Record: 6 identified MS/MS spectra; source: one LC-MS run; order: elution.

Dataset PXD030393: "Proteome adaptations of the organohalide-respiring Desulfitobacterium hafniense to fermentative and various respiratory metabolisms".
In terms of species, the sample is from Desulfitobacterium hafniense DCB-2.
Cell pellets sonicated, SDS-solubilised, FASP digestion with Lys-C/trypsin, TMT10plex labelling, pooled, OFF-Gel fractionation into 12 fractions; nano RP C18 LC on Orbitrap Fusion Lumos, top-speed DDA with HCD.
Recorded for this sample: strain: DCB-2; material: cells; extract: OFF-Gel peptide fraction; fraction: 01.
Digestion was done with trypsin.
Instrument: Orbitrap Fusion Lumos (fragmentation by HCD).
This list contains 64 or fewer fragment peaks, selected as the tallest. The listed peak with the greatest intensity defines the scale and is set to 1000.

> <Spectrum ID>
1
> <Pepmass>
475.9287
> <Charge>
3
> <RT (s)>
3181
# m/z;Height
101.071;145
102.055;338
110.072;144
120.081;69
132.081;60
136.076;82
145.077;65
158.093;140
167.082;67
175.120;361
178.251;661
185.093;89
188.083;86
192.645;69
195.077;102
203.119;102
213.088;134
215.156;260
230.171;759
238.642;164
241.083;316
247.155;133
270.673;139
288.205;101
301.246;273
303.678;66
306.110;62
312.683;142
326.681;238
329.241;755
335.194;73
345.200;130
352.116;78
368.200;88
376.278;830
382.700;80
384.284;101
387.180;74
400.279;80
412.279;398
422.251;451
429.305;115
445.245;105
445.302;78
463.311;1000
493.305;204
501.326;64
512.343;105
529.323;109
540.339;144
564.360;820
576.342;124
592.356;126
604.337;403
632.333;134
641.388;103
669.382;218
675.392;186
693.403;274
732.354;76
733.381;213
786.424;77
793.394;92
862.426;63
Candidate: (+229.16)-VM(+15.99)QEETSK(+229.16) - secure, 99%
Modified residues: a TMT 6/10/11-plex tag on the N-terminus, oxidation on M2 and a TMT 6/10/11-plex tag on K8; Order not fixed by the main ion series: M2-Q3
Ion assignments:
immonium Q: 101.071
immonium E: 102.055
whole tag: 230.171
a1+: 301.246
b1+: 329.241
y1+: 376.278
b2-CH4SO+: 412.279
y2-H2O+: 445.302
y2+: 463.311
b3-CH4SO+: 540.339
y3+: 564.360
a3+: 576.342
b3+: 604.337
b4-CH4SO+: 669.382
y4-H2O+: 675.392
y4+: 693.403
b4+: 733.381
b5+: 862.426

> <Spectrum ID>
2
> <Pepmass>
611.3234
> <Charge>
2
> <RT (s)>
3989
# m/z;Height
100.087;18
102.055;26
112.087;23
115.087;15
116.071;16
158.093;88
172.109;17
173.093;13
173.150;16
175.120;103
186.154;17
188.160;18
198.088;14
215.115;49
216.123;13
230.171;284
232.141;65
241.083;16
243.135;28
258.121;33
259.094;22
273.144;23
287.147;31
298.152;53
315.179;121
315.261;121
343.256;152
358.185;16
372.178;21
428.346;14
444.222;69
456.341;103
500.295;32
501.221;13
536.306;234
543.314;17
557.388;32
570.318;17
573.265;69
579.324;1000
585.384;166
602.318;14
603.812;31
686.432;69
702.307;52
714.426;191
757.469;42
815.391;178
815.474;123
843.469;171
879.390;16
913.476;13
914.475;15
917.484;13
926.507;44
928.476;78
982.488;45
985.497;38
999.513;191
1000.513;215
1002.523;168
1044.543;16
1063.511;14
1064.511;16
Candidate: (+229.16)-ILEEEM(+15.99)GR - secure, 99%
Modified residues: a TMT 6/10/11-plex tag on the N-terminus and oxidation on M6; Order not fixed by the main ion series: none
Ion assignments:
immonium E: 102.055
immonium R-NH3: 112.087
y1-NH3+: 158.093
y1+: 175.120
y2-NH3+: 215.115
whole tag: 230.171
y2+: 232.141
y3-CH4SO+: 315.179
a1+: 315.261
b1+: 343.256
internal-LEE: 372.178
a2+: 428.346
y4-CH4SO+: 444.222
b2+: 456.341
internal-LEEE: 501.221
a3+: 557.388
y5-CH4SO+: 573.265
precursor-CH4SO++: 579.324
b3+: 585.384
precursor-H2O++: 602.318
a4+: 686.432
y6-CH4SO+: 702.307
b4+: 714.426
y7-CH4SO+: 815.391
a5+: 815.474
b5+: 843.469
y7+: 879.390
b6-CH4SO+: 926.507

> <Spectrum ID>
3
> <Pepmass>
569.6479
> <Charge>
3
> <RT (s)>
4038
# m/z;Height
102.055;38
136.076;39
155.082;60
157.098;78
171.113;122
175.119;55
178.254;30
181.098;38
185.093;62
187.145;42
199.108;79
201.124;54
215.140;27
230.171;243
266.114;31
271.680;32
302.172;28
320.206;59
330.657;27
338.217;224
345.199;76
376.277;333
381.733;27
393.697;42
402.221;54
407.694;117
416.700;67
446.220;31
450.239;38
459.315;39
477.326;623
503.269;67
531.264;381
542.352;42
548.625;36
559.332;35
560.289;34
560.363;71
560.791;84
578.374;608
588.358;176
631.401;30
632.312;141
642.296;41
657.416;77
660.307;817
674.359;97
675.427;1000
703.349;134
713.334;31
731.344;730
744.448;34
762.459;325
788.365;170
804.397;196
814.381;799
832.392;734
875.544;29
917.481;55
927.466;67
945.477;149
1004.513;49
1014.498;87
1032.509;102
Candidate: (+229.16)-DGEEATLSPTTK(+229.16) - secure, 99%
Modified residues: a TMT 6/10/11-plex tag on the N-terminus and a TMT 6/10/11-plex tag on K12; Order not fixed by the main ion series: none
Ion assignments:
immonium E: 102.055
internal-SP-CO: 157.098
internal-PT-CO: 171.113
internal-PT-H2O: 181.098
internal-SP: 185.093
internal-TL-CO: 187.145
internal-PT: 199.108
internal-LS: 201.124
internal-TL: 215.140
whole tag: 230.171
internal-TLS: 302.172
y4++: 338.217
b1+: 345.199
y1+: 376.277
y5++: 381.733
b2+: 402.221
y2-H2O+: 459.315
y2+: 477.326
a3+: 503.269
b3+: 531.264
y3-H2O+: 560.363
y3+: 578.374
a4+: 632.312
b4-H2O+: 642.296
y4-H2O+: 657.416
b4+: 660.307
y4+: 675.427
a5+: 703.349
b5-H2O+: 713.334
b5+: 731.344
y5-H2O+: 744.448
y5+: 762.459
a6+: 804.397
b6-H2O+: 814.381
b6+: 832.392
y6+: 875.544
a7+: 917.481
b7-H2O+: 927.466
b7+: 945.477
a8+: 1004.513
b8-H2O+: 1014.498
b8+: 1032.509

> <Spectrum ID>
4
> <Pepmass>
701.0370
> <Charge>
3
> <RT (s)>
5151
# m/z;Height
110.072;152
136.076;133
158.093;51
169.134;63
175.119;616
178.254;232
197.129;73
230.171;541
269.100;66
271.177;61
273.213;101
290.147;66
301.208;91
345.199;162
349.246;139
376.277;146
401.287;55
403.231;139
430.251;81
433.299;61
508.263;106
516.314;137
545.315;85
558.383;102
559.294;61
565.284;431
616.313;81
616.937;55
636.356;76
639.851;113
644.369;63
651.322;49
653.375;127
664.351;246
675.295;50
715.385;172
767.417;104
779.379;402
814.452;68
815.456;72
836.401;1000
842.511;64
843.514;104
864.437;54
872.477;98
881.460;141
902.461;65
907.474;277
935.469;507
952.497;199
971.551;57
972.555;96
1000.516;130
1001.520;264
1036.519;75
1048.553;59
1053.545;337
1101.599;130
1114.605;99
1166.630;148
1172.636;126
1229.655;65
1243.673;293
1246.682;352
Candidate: (+229.16)-DYGVDGVITANNHILDR - secure, 99%
Modified residues: a TMT 6/10/11-plex tag on the N-terminus; Order not fixed by the main ion series: none
Ion assignments:
immonium H: 110.072
immonium Y: 136.076
y1-NH3+: 158.093
y1+: 175.119
whole tag: 230.171
y2+: 290.147
b1+: 345.199
y3+: 403.231
b2+: 508.263
y4+: 516.314
b3+: 565.284
a4+: 636.356
y5+: 653.375
b4+: 664.351
y6+: 767.417
b5+: 779.379
b6+: 836.401
y7-NH3+: 864.437
y7+: 881.460
a7+: 907.474
b7+: 935.469
y8+: 952.497
y9-NH3+: 1036.519
b8+: 1048.553
y9+: 1053.545
y10+: 1166.630

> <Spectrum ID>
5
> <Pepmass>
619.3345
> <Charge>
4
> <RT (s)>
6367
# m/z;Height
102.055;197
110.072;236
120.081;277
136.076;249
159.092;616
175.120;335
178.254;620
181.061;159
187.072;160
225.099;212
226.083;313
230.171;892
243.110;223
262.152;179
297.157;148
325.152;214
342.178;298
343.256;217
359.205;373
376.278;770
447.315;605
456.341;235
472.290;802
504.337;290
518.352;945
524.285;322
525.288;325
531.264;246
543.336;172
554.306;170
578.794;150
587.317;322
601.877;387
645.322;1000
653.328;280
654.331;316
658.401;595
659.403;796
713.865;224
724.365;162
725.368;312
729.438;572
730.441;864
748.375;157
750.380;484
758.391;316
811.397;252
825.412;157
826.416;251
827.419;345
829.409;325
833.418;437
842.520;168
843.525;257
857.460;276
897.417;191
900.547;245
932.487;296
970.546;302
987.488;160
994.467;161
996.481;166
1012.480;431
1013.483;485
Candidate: (+229.16)-NWDPSWTGSVEIQNIAAK(+229.16) - probable, 90%
Modified residues: a TMT 6/10/11-plex tag on the N-terminus and a TMT 6/10/11-plex tag on K18; Order not fixed by the main ion series: N1-D3, P4-S5, W6-I15
Ion assignments:
immonium E: 102.055
immonium W: 159.092
whole tag: 230.171
y1+: 376.278
y2+: 447.315
y3+: 518.352
b3+: 645.322
b4-H2O+: 724.365
b5-H2O+: 811.397
b5+: 829.409

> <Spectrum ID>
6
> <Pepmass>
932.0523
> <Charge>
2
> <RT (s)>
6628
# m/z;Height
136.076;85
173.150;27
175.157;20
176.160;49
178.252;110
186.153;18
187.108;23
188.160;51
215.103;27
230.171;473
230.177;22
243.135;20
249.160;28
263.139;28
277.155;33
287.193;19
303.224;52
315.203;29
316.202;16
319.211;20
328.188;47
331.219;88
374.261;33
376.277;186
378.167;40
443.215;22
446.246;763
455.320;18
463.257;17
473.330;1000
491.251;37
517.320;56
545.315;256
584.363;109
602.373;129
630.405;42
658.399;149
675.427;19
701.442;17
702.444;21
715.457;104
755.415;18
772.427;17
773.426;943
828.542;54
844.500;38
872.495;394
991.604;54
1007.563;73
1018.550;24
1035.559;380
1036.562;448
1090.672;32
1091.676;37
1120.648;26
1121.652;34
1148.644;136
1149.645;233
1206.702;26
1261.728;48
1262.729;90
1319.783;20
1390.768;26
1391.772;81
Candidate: (+229.16)-TDVLDVYIIEPK(+229.16) - secure, 99%
Modified residues: a TMT 6/10/11-plex tag on the N-terminus and a TMT 6/10/11-plex tag on K12; Order not fixed by the main ion series: none
Ion assignments:
immonium Y: 136.076
internal-DV-CO: 187.108
internal-DV: 215.103
whole tag: 230.171
internal-IE: 243.135
internal-YI-CO: 249.160
internal-VY: 263.139
internal-YI: 277.155
a1+: 303.224
internal-DVL: 328.188
b1+: 331.219
y1+: 376.277
internal-DVY: 378.167
internal-DVLD: 443.215
b2+: 446.246
y2-H2O+: 455.320
y2+: 473.330
internal-LDVY: 491.251
a3+: 517.320
b3+: 545.315
y3-H2O+: 584.363
y3+: 602.373
a4+: 630.405
b4+: 658.399
y4+: 715.457
b5-H2O+: 755.415
b5+: 773.426
y5+: 828.542
a6+: 844.500
b6+: 872.495
y6+: 991.604
a7+: 1007.563
b7+: 1035.559
b7+ isotope: 1036.562
y7+: 1090.672
y7+ isotope: 1091.676
a8+: 1120.648
a8+ isotope: 1121.652
b8+: 1148.644
b9+: 1261.728
b10+: 1390.768